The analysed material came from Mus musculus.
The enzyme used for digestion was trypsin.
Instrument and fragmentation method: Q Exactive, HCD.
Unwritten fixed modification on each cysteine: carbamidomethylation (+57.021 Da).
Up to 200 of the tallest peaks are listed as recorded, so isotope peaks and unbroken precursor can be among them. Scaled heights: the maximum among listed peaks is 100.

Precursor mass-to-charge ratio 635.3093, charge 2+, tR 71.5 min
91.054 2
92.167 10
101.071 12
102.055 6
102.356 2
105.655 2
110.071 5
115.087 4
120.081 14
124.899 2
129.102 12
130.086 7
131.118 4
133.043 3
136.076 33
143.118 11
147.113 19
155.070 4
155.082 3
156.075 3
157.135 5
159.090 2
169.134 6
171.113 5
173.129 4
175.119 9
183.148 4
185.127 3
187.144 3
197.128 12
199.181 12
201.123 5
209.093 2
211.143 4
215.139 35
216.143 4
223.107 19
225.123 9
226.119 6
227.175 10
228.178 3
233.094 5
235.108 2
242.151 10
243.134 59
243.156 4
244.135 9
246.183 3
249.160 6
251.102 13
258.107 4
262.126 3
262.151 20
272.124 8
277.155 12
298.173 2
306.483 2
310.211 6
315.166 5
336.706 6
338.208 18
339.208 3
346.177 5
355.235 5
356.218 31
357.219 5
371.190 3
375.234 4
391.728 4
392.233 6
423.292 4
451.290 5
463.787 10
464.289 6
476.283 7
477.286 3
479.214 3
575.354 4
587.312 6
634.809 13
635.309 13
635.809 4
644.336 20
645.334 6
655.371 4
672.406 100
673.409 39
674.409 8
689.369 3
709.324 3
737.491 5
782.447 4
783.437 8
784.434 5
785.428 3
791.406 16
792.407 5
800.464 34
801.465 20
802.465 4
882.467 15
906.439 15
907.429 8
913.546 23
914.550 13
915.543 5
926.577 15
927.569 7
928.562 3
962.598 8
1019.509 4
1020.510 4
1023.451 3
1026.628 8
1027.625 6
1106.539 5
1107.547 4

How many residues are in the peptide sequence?
Residues: 11.

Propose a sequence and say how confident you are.
- YSLDFGPLDSR [0.99]

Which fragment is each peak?
- Imm-F, 120.081
- Imm-Y, 136.076
- y1, 175.119
- a2, 223.107
- b2-H2O, 233.094
- b2, 251.102
- y2, 262.151
- b3-H2O, 346.177
- b4, 479.214
- y5, 587.312
- parent^2, 635.309
- parent^2 iso1, 635.809
- y6, 644.336
- y6 iso1, 645.334
- y7, 791.406
- y7 iso1, 792.407
- y8, 906.439
- y9, 1019.509
- y9 iso1, 1020.510
- y10, 1106.539
- y10 iso1, 1107.547
Another precursor seems to contribute: ELLLQPVTISR, charge 2, m/z 634.88; its peaks: b2 243.134, b3 356.218, y3 375.234, y4 476.283, y5 575.354, y6 672.406, y7 800.464, y8 913.546, y9 1026.628